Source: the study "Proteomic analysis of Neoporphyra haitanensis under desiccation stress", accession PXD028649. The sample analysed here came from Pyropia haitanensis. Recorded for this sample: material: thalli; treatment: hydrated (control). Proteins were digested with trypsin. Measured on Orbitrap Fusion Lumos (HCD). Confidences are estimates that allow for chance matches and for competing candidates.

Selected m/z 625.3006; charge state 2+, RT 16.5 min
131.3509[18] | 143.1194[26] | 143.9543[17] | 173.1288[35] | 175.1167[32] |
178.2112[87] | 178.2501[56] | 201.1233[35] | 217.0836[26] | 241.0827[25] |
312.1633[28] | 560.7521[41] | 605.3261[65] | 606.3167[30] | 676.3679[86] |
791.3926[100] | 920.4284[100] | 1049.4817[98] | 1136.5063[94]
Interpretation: LSEEDASTLER
How sure: very strong
Modified residues: none
Theoretical neutral mass: 1248.5834 Da
Precursor error: +2.6 ppm
Bond coverage: 7 of 10
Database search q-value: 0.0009
Protein: Heat shock protein 70-2 (HSP70-2, V9VFS4)
Location: 569-579
Residues the ladder does not order: S7-E10
Fragment ions:
- a2, 173.1288
- y1, 175.1167
- b2, 201.1233
- internal SE, 217.0836
- y5, 605.3261
- y6, 676.3679
- y7, 791.3926
- y8, 920.4284
- y9, 1049.4817
- y10, 1136.5063